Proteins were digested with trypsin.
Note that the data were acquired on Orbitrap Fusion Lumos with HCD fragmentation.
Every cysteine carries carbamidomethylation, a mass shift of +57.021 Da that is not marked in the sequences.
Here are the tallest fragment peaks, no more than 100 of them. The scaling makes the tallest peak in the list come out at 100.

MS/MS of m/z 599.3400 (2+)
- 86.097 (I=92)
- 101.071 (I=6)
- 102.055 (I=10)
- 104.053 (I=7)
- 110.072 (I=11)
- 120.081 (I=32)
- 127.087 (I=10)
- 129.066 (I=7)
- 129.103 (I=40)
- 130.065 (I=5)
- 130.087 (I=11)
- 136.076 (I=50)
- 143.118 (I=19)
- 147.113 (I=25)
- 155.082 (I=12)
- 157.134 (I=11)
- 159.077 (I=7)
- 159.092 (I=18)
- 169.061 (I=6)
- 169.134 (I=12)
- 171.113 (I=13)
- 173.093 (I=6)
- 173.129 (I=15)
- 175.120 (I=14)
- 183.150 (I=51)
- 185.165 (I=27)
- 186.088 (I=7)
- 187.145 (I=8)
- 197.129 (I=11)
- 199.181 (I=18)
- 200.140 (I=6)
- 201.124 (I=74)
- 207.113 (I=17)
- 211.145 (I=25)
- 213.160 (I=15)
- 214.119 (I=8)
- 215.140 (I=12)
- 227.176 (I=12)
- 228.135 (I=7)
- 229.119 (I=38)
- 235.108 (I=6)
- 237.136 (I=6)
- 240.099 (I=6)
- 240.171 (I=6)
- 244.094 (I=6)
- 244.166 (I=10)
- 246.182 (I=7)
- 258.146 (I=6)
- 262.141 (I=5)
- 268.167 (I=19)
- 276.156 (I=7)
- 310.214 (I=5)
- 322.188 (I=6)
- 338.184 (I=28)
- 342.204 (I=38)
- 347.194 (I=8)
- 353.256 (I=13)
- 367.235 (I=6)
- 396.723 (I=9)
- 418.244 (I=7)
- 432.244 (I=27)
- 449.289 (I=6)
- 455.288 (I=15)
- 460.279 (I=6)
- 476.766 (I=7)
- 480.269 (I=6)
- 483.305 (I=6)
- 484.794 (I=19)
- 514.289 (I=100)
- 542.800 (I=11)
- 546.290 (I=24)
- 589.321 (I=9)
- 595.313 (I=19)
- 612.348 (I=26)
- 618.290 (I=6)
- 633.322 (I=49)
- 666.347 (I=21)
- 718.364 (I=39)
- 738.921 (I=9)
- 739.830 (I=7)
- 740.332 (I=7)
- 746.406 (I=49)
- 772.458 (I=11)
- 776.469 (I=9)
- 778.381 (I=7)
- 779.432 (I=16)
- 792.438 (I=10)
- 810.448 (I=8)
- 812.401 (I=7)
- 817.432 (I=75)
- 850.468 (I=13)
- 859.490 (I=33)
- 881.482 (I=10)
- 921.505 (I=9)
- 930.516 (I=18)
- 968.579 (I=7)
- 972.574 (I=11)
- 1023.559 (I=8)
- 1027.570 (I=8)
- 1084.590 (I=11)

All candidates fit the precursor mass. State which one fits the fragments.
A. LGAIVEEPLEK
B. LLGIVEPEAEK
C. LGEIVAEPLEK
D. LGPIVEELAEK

The peptide is LGPIVEELAEK (D).

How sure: 99%
Identified fragments:
immonium L/I 86.097
immonium E 102.055
y(1)-18 129.103
y(1)-17 130.087
a(2) 143.118
y(1) 147.113
b(2) 171.113
a(3) 240.171
y(2)-18 258.146
b(3) 268.167
y(2) 276.156
int PIV 310.214
int IVE 342.204
y(3) 347.194
int GPIV 367.235
y(4) 460.279
y(9)^2 514.289
y(10)^2 542.800
y(5) 589.321
y(6) 718.364
y(7) 817.432
y(8) 930.516
y(9) 1027.570
y(10) 1084.590